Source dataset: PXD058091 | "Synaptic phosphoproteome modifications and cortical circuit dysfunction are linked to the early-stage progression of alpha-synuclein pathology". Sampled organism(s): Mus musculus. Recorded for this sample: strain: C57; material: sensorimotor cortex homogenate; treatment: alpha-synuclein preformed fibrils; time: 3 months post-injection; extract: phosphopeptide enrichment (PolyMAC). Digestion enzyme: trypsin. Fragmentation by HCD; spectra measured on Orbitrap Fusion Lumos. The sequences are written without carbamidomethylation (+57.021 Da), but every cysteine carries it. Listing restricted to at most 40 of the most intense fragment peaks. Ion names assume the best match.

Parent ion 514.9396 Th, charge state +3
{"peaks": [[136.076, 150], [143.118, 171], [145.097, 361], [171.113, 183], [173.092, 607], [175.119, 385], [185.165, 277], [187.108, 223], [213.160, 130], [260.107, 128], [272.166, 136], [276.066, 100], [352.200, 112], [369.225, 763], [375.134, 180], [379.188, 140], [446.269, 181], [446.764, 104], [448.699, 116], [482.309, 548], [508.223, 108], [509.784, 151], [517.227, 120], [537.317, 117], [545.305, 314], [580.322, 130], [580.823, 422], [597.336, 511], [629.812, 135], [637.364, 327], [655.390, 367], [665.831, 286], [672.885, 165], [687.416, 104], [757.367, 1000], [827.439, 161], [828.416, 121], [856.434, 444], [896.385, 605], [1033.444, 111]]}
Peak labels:
m/z 175.12: y1
m/z 896.39: y7
m/z 448.70: y7^2+
m/z 1033.44: y8
m/z 517.23: y8^2+
m/z 665.83: y11^2+
m/z 213.16: b2
m/z 508.22: y8-H2O^2+
m/z 185.17: a2
What it could be:
- LVALIHPHQDEDR (0.45)
- IVALIHPHQDEDR (0.45)
Leucine and isoleucine cannot be told apart here.
Observed mass: 1541.797 Da
Likely interfering peptide: TAVCDIPPR [z=2] - b2 173.09, y3 369.23, y4 482.31, y5 597.34, y6 757.37, y7 856.43